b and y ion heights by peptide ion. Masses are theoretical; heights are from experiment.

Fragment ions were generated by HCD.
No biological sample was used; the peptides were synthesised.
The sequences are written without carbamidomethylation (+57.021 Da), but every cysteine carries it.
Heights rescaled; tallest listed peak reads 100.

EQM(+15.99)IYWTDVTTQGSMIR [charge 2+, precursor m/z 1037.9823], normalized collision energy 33
175.119 9 y1
258.108 37 b2
405.144 49 b3
518.228 9 b4
563.297 20 y5
691.356 6 y6
792.403 25 y7
893.451 45 y8
992.519 42 y9
1107.546 43 y10
1208.594 100 y11
1394.673 80 y12
1557.737 46 y13

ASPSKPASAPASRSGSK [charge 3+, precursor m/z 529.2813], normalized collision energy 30
147.113 13 y1
159.076 28 b2
256.129 7 b3
311.169 7 y6^2+
320.177 11 b7^2+
395.214 74 y8^2+
430.733 7 y9^2+
471.256 7 b5
558.294 87 y12^2+
621.331 11 y6
622.341 20 y13^2+
639.346 20 b7
665.857 19 y14^2+
692.369 13 y7
714.384 100 y15^2+
789.421 48 y8
797.415 11 b9
860.458 7 y9
947.490 7 y10
1115.580 28 y12

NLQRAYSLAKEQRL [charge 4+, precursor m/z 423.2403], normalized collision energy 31
132.102 10 y1
228.134 6 b2
256.651 3 b4^2+
288.203 5 y2
337.203 28 y5^2+
356.193 3 b3
372.722 47 y6^2+
416.262 33 y3
429.264 19 y7^2+
445.589 24 y11^3+
472.780 70 y8^2+
488.276 100 y12^3+
512.294 3 b4
520.286 3 b13^3+
525.970 36 y13^3+
545.304 79 y4
554.311 14 y9^2+
583.331 4 b5
589.830 5 y10^2+
673.399 47 y5
744.436 42 y6
857.520 3 y7
944.552 2 y8

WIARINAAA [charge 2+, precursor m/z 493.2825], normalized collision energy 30
161.092 17 y2
232.129 2 y3
300.171 12 b2
371.208 1 b3
377.722 17 b6^2+
413.240 20 b7^2+
448.759 2 b8^2+
527.309 8 b4
615.357 7 y6
640.393 6 b5
686.394 100 y7
754.436 16 b6
799.478 41 y8
825.473 44 b7
896.510 10 b8

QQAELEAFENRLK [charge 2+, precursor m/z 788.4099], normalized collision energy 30
147.113 10 y1
257.124 55 b2
260.197 6 y2
328.162 19 b3
416.298 6 y3
457.204 16 b4
530.341 42 y4
560.311 19 y9^2+
624.833 10 y10^2+
659.383 39 y5
660.351 32 y11^2+
699.331 13 b6
715.357 29 b12^2+
724.381 13 y12^2+
806.452 65 y6
877.489 100 y7
1006.532 100 y8
1119.616 65 y9
1248.658 39 y10
1319.695 77 y11